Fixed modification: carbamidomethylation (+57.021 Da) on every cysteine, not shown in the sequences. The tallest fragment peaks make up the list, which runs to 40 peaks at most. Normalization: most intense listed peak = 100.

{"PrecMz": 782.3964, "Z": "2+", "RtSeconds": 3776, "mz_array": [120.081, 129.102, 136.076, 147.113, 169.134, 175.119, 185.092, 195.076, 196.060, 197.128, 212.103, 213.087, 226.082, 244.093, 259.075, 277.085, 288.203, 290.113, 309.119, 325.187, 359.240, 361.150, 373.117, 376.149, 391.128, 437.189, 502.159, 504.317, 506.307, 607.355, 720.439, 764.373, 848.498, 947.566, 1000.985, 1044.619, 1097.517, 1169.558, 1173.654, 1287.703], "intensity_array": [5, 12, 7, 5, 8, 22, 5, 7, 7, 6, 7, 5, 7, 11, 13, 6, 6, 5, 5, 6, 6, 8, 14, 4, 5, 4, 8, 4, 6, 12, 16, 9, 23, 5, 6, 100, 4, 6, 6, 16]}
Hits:
#1 EM[+15.9949]NEPVQLTFALR | confident, 99%
Mods: oxidation on M2
Theoretical neutral mass: 1562.7763 Da
Precursor error: +1.3 ppm
Matched intensity: 75%
Cleavages seen: 11 of 12
Protein match: Proliferating cell nuclear antigen (PCNA, P12004)
Protein's organism: Homo sapiens
Measured neutral mass: 1562.778 Da
Ion assignments: {"1044.619": "y9", "848.498": "y7", "175.119": "y1", "1287.703": "y11", "720.439": "y6", "373.117": "b3-H2O", "259.075": "b2-H2O", "607.355": "y5", "244.093": "NE internal", "169.134": "PV-CO internal", "502.159": "b4-H2O", "226.082": "NE-H2O internal", "506.307": "y4", "325.187": "PVQ internal", "277.085": "b2", "197.128": "PV internal", "1173.654": "y10", "359.240": "y3", "288.203": "y2", "120.081": "immonium F", "947.566": "y8", "213.087": "b2-CH4SO", "391.128": "b3"}

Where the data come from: Sample origin: Homo sapiens. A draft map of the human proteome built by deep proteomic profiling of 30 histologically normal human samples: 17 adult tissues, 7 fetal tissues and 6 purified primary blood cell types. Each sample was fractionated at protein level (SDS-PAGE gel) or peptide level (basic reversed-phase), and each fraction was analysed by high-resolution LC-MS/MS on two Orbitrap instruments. The technique used to fragment the peptides was HCD.